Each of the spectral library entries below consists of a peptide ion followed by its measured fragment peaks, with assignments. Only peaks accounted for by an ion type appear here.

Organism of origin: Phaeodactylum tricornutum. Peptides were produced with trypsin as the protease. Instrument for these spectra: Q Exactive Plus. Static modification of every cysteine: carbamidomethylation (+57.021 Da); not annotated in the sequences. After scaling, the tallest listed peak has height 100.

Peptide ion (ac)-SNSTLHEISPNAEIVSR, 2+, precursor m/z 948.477
175.118: 20 y1
226.082: 18 b2-H2O
244.092: 7 b2
251.149: 9 internal LH
262.150: 13 y2
267.108: 25 internal HE
313.113: 24 b3-H2O
331.123: 11 b3
361.218: 11 y3
380.191: 16 internal LHE
414.160: 80 b4-H2O
432.172: 14 b4
474.302: 18 y4
527.244: 41 b5-H2O
545.252: 7 b5
603.344: 6 y5
654.317: 15 a6
676.350: 36 y12^2
682.312: 48 b6
732.891: 8 y13^2
783.365: 9 a7
793.348: 6 b7-H2O
811.354: 69 b7
885.474: 65 y8
924.439: 28 b8
939.467: 14 parent-H2O^2
972.508: 100 y9
1011.472: 12 b9
1085.591: 89 y10
1196.622: 8 y11-H2O
1214.634: 86 y11
1351.690: 73 y12
1422.649: 8 b13
1464.787: 13 y13
Certainty: near certain

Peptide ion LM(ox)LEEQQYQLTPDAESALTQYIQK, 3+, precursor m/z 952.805
213.086: 45 internal PD
230.113: 19 internal TQ
242.149: 19 internal QL
258.144: 31 y2-NH3
261.126: 50 b2
275.171: 29 y2
284.123: 46 internal PDA
292.128: 37 internal QY
374.208: 30 b3
388.253: 24 y3
413.165: 41 internal PDAE
503.250: 21 b4
506.260: 20 internal YQLT
551.320: 40 y4
632.294: 20 b5
679.378: 21 y5
732.372: 22 y13^2
780.426: 63 y6
888.409: 52 b7
893.514: 37 y7
964.554: 22 y8
1051.562: 39 y9
1179.536: 24 b9
1251.653: 21 y11
1463.732: 100 y13
Certainty: near certain

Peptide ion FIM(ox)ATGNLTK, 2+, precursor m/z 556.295
84.081: 22 immonium K-NH3
86.097: 100 immonium L/I
87.056: 5 immonium N
120.081: 70 immonium F
129.102: 28 y1-H2O
130.086: 9 y1-NH3
147.113: 16 y1
173.092: 5 internal AT
191.084: 5 internal M(ox)A-CO
197.128: 5 internal LT-H2O
215.139: 6 internal LT
219.079: 5 internal M(ox)A
233.164: 59 a2
248.160: 8 y2
261.159: 12 b2
532.310: 7 y5
633.356: 11 y6
704.391: 18 y7
787.429: 21 y8-CH4SO
851.426: 14 y8
Certainty: near certain

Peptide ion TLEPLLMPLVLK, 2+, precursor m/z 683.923
102.055: 11 immonium E
129.102: 22 y1-H2O
130.086: 7 y1-NH3
147.112: 15 y1
183.149: 31 internal PL-CO
187.143: 100 a2
197.128: 6 b2-H2O
211.143: 28 internal PL
213.158: 5 internal LV
215.138: 55 b2
260.196: 10 y2
310.212: 16 internal PLV
324.227: 16 internal PLL
407.263: 6 y7^2
423.295: 7 internal PLVL
455.264: 7 internal PLLM
512.334: 6 y9^2
569.401: 43 y5
665.400: 5 internal PLLMPL
700.439: 19 y6
813.522: 20 y7
926.603: 9 y8
1023.659: 23 y9
Certainty: near certain